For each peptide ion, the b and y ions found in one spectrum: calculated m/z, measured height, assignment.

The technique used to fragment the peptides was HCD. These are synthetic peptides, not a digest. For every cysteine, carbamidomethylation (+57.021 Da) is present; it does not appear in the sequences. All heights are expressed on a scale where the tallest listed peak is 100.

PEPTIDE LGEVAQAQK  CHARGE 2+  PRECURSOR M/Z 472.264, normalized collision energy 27
147.113: 23 <y1>,
171.113: 60 <b2>,
275.171: 10 <y2>,
300.155: 49 <b3>,
322.690: 4 <y6++>,
346.208: 21 <y3>,
399.224: 10 <b4>,
474.267: 19 <y4>,
545.304: 88 <y5>,
644.373: 64 <y6>,
773.415: 38 <y7>,
830.437: 100 <y8>

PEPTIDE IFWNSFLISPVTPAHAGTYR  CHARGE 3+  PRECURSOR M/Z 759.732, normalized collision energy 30
175.119: 8 <y1>,
261.160: 42 <b2>,
352.677: 8 <y6++>,
436.722: 24 <y8++>,
447.239: 8 <b3>,
487.246: 27 <y9++>,
496.251: 12 <y4>,
536.780: 3 <y10++>,
561.282: 2 <b4>,
567.289: 16 <y5>,
585.307: 60 <y11++>,
628.823: 53 <y12++>,
648.314: 8 <b5>,
685.365: 14 <y13++>,
704.347: 16 <y6>,
741.907: 16 <y14++>,
775.385: 3 <y7>,
795.382: 7 <b6>,
815.441: 7 <y15++>,
858.957: 7 <y16++>,
872.437: 100 <y8>,
915.979: 4 <y17++>,
973.485: 33 <y9>,
1009.018: 7 <y18++>,
1072.553: 12 <y10>,
1169.606: 58 <y11>,
1256.638: 44 <y12>,
1369.722: 13 <y13>

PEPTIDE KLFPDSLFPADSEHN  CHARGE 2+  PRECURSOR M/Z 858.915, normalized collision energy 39
133.061: 5 <y1>,
242.186: 19 <b2>,
270.120: 97 <y2>,
389.255: 40 <b3>,
399.162: 9 <y3>,
486.194: 27 <y4>,
601.221: 18 <y5>,
672.258: 10 <y6>,
769.311: 100 <y7>,
801.451: 9 <b7>,
916.380: 22 <y8>,
948.519: 9 <b8>,
1029.464: 4 <y9>,
1116.496: 7 <y10>,
1231.523: 4 <y11>,
1328.575: 7 <y12>

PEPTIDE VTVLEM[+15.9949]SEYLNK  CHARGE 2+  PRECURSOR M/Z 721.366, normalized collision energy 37
147.113: 21 <y1>,
201.123: 100 <b2>,
261.156: 81 <y2>,
300.192: 13 <b3>,
374.240: 42 <y3>,
413.276: 4 <b4>,
450.710: 1 <y7++>,
515.232: 1 <y8++>,
537.303: 48 <y4>,
542.318: 1 <b5>,
571.774: 2 <y9++>,
666.346: 11 <y5>,
689.354: 1 <b6>,
753.378: 28 <y6>,
776.386: 1 <b7>,
900.413: 16 <y7>,
1029.456: 17 <y8>,
1142.540: 12 <y9>,
1241.608: 3 <y10>,
1342.656: 1 <y11>

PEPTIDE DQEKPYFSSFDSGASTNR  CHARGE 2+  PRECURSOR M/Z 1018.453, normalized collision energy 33
175.119: 10 <y1>,
244.093: 69 <b2>,
289.162: 2 <y2>,
373.135: 27 <b3>,
390.210: 3 <y3>,
477.242: 4 <y4>,
598.283: 4 <b5>,
605.300: 7 <y6>,
692.332: 58 <y7>,
761.346: 2 <b6>,
768.342: 4 <y14++>,
807.359: 7 <y8>,
832.389: 9 <y15++>,
1041.460: 13 <y10>,
1128.492: 27 <y11>,
1229.547: 2 <b10>,
1275.560: 20 <y12>,
1438.623: 10 <y13>,
1535.676: 100 <y14>,
1663.771: 2 <y15>

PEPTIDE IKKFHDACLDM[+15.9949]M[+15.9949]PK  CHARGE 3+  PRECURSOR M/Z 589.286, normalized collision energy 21
242.186: 21 <b2>,
244.166: 5 <y2>,
327.708: 6 <b5++>,
370.281: 3 <b3>,
383.677: 3 <y6++>,
385.221: 25 <b6++>,
391.201: 2 <y3>,
420.740: 31 <b7++>,
463.693: 8 <y7++>,
499.211: 13 <y8++>,
500.755: 33 <b8++>,
517.350: 2 <b4>,
538.236: 15 <y4>,
556.725: 7 <y9++>,
557.297: 28 <b9++>,
614.811: 28 <b10++>,
625.254: 11 <y10++>,
653.263: 18 <y5>,
654.409: 7 <b5>,
688.328: 1 <b11++>,
698.788: 16 <y11++>,
761.846: 4 <b12++>,
762.836: 100 <y12++>,
766.347: 15 <y6>,
769.436: 5 <b6>,
826.883: 20 <y13++>,
840.473: 1 <b7>,
926.378: 10 <y7>,
997.415: 8 <y8>,
1112.442: 2 <y9>

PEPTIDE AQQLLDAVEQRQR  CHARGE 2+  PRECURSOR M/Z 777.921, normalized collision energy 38
175.119: 17 <y1>,
200.103: 39 <b2>,
303.178: 10 <y2>,
328.162: 45 <b3>,
408.228: 2 <y6++>,
441.246: 12 <b4>,
443.746: 100 <y7++>,
459.279: 2 <y3>,
501.260: 6 <y8++>,
554.330: 3 <b5>,
557.802: 4 <y9++>,
587.337: 14 <y4>,
614.344: 5 <y10++>,
669.357: 6 <b6>,
678.373: 9 <y11++>,
716.380: 6 <y5>,
740.394: 1 <b7>,
742.402: 4 <y12++>,
815.448: 4 <y6>,
886.485: 18 <y7>,
1001.512: 9 <y8>,
1096.563: 2 <b10>,
1114.596: 7 <y9>,
1227.680: 2 <y10>,
1252.664: 3 <b11>

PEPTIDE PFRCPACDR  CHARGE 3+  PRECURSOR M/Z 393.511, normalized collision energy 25
175.119: 8 <y1>,
201.118: 1 <b3++>,
225.592: 1 <y3++>,
245.128: 5 <b2>,
281.134: 5 <b4++>,
290.146: 2 <y2>,
309.637: 2 <y5++>,
329.660: 3 <b5++>,
365.179: 4 <b6++>,
389.652: 1 <y6++>,
401.230: 1 <b3>,
445.194: 1 <b7++>,
450.177: 17 <y3>,
467.703: 20 <y7++>,
502.707: 2 <b8++>,
521.214: 6 <y4>,
541.237: 100 <y8++>,
561.260: 4 <b4>,
618.266: 5 <y5>,
729.350: 1 <b6>,
778.297: 2 <y6>

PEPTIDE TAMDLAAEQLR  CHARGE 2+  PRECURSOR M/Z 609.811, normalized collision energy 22
173.092: 39 <b2>,
175.119: 11 <y1>,
288.203: 7 <y2>,
304.133: 11 <b3>,
400.735: 3 <y7++>,
416.262: 14 <y3>,
419.159: 27 <b4>,
523.769: 44 <y9++>,
532.244: 29 <b5>,
545.304: 30 <y4>,
559.287: 4 <y10++>,
603.281: 26 <b6>,
616.341: 74 <y5>,
674.318: 11 <b7>,
687.378: 100 <y6>,
800.462: 33 <y7>,
803.360: 4 <b8>,
915.489: 52 <y8>,
931.419: 4 <b9>,
1044.503: 3 <b10>,
1046.530: 44 <y9>

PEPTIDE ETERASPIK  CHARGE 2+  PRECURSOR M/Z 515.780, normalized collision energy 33
147.113: 100 <y1>,
357.250: 16 <y3>,
386.185: 27 <b7++>,
451.259: 14 <y8++>,
515.319: 71 <y5>,
674.310: 74 <b6>,
884.447: 77 <b8>

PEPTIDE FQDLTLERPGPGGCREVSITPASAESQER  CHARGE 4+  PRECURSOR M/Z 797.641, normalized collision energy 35
175.119: 63 <y1>,
276.134: 55 <b2>,
304.162: 8 <y2>,
391.161: 54 <b3>,
487.731: 16 <y9++>,
519.252: 61 <y4>,
605.293: 6 <b5>,
605.293: 6 <b16+++>,
638.312: 6 <y12++>,
638.316: 6 <b17+++>,
648.295: 33 <y5>,
719.332: 38 <y6>,
781.049: 17 <y22+++>,
806.364: 72 <y7>,
824.063: 12 <y23+++>,
847.420: 10 <b7>,
847.424: 10 <b24+++>,
861.758: 24 <y24+++>,
877.401: 36 <y8>,
895.440: 53 <y25+++>,
919.448: 16 <b26+++>,
933.135: 48 <y26+++>,
971.477: 88 <y27+++>,
974.454: 100 <y9>,
1000.486: 8 <b18++>,
1014.163: 8 <y28+++>,
1015.982: 6 <y19++>,
1044.492: 13 <y20++>,
1057.028: 6 <b19++>,
1075.501: 19 <y10>,
1093.019: 48 <y21++>,
1107.552: 7 <b20++>,
1157.595: 7 <b10>,
1188.585: 8 <y11>,
1275.618: 12 <y12>,
1374.686: 8 <y13>

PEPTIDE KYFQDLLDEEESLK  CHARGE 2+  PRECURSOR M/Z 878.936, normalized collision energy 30
147.113: 86 <y1>,
260.197: 36 <y2>,
292.166: 62 <b2>,
347.229: 78 <y3>,
439.234: 42 <b3>,
476.271: 45 <y4>,
567.293: 15 <b4>,
605.314: 46 <y5>,
641.304: 6 <b10++>,
682.320: 52 <b5>,
734.357: 78 <y6>,
795.404: 39 <b6>,
849.384: 98 <y7>,
908.488: 38 <b7>,
962.468: 85 <y8>,
1023.515: 49 <b8>,
1075.552: 70 <y9>,
1152.557: 24 <b9>,
1190.579: 100 <y10>,
1281.600: 26 <b10>,
1318.637: 48 <y11>,
1410.642: 21 <b11>,
1465.706: 96 <y12>,
1497.674: 21 <b12>,
1610.758: 7 <b13>,
1628.769: 46 <y13>

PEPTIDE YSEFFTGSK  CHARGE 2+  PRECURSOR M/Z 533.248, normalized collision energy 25
147.113: 3 <y1>,
234.145: 3 <y2>,
251.103: 59 <b2>,
270.145: 1 <y5++>,
291.166: 12 <y3>,
343.679: 1 <y6++>,
380.145: 10 <b3>,
392.214: 18 <y4>,
408.200: 2 <y7++>,
451.716: 3 <y8++>,
527.214: 4 <b4>,
539.282: 31 <y5>,
674.282: 1 <b5>,
686.351: 54 <y6>,
775.330: 1 <b6>,
815.393: 100 <y7>,
832.351: 1 <b7>,
902.425: 85 <y8>,
919.383: 1 <b8>

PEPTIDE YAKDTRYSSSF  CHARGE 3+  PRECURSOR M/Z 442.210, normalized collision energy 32
166.086: 100 <y1>,
235.108: 20 <b2>,
253.118: 11 <y2>,
368.193: 4 <b6++>,
449.725: 3 <b7++>,
478.230: 9 <b4>,
493.241: 7 <b8++>,
536.757: 7 <b9++>,
580.273: 4 <b10++>,
581.280: 2 <y10++>,
735.378: 2 <b6>,
898.442: 3 <b7>